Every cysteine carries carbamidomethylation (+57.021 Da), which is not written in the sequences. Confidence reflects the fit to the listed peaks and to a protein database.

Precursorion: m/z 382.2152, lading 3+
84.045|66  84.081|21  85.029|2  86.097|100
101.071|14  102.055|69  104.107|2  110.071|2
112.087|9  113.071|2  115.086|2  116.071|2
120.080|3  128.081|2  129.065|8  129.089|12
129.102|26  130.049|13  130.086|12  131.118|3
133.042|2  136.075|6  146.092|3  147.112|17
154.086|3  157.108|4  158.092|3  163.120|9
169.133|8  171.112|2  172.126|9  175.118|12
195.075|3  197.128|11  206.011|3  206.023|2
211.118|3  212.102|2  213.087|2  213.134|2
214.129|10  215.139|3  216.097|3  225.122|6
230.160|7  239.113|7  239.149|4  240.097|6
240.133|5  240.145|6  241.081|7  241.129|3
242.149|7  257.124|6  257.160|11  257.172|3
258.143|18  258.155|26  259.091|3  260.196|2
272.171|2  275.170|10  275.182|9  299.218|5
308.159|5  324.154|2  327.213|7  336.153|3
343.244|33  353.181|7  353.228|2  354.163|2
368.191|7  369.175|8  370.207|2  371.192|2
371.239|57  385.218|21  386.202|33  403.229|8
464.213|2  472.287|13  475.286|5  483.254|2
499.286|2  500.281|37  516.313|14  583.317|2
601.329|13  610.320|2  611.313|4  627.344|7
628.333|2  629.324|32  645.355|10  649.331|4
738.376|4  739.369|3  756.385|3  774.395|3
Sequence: RTIEELQQK (99%)
Modified residues: none
Elemental formula: C48H85N15O17
Calculated mass: 1143.6248 Da
Intensity explained: 75%
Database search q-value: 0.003
Peptide ends: one end was not made by the enzyme
Order taken from the database: R1-T2
Peaks accounted for: 84.045 [imm. E-18], 84.081 [imm. K-17], 86.097 [imm. L/I], 101.071 [imm. Q], 102.055 [imm. E], 112.087 [imm. R-17], 129.102 [y_1-18], 130.086 [y_1-17], 147.112 [y_1], 197.128 [TI-18 internal], 215.139 [TI internal], 230.160 [a_2], 240.145 [b_2-18], 241.081 [EE-18 internal], 241.129 [b_2-17], 242.149 [LQ internal], 257.124 [QQ internal], 257.160 [y_2-18], 258.143 [y_2-17], 258.155 [b_2], 259.091 [EE internal], 275.170 [y_2], 343.244 [a_3], 353.181 [ELQ-18 internal], 353.228 [b_3-18], 370.207 [LQQ internal], 371.192 [ELQ internal], 371.239 [b_3], 385.218 [y_3-18], 386.202 [y_3-17], 403.229 [y_3], 472.287 [a_4], 483.254 [b_4-17], 499.286 [y_4-17], 500.281 [b_4], 516.313 [y_4], 601.329 [a_5], 611.313 [b_5-18], 627.344 [y_5-18], 628.333 [y_5-17], 629.324 [b_5], 645.355 [y_5], 756.385 [y_6-18], 774.395 [y_6]

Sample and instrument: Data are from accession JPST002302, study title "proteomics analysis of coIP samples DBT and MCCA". This sample is of Mus musculus origin. Enzyme used for proteolysis: trypsin. Data were collected with HCD fragmentation on Q Exactive.